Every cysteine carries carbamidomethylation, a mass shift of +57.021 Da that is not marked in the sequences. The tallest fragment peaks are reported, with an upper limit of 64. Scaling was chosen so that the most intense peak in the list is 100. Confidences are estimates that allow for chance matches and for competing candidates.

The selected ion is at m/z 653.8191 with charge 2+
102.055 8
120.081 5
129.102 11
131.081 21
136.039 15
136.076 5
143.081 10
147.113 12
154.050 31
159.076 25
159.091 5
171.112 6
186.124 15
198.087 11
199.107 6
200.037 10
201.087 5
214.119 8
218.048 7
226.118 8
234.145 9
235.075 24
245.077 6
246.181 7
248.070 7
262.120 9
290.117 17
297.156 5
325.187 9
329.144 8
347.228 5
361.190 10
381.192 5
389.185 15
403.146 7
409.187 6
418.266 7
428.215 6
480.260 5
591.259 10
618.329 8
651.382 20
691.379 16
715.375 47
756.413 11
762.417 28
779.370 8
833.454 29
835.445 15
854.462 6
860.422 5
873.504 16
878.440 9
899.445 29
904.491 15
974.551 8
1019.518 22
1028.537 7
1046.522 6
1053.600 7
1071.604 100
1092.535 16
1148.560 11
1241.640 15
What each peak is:
y1: 147.113
y2: 234.145
y3: 347.228
y4: 418.266
y6: 691.379
y7: 762.417
y8: 833.454
y9: 904.491
y10: 1019.518
y11: 1148.560
b2: 159.076
b4: 403.146
y1-H2O: 129.102
a2: 131.081
internal-AAA: 214.119
internal-DAAA: 329.144
imm(E): 102.055
Candidate sequences: {"SAEDAAACIALSK": "99%"}
Modified residues: only the fixed ones; Formula: C53H91N15O21S; Monoisotopic mass: 1305.6235 Da; Precursor error: +0.1 ppm; Matched intensity: 28%; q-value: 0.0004; Stretches of unproven order: S1-A2, C8-I9

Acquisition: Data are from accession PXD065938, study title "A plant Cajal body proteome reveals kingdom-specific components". The sample material stems from Nicotiana benthamiana. Sample conditions: material: leaf nuclear fractions and isolated Cajal bodies; extract: fluorescence-activated sorted nuclei and particles, crosslink reversed; method: label-free, Orbitrap Exploris 480, top20 HCD; pooled peak list. enzyme=trypsin. The peak lists were processed by MaxQuant, which moves fragments of known charge to their 1+ m/z.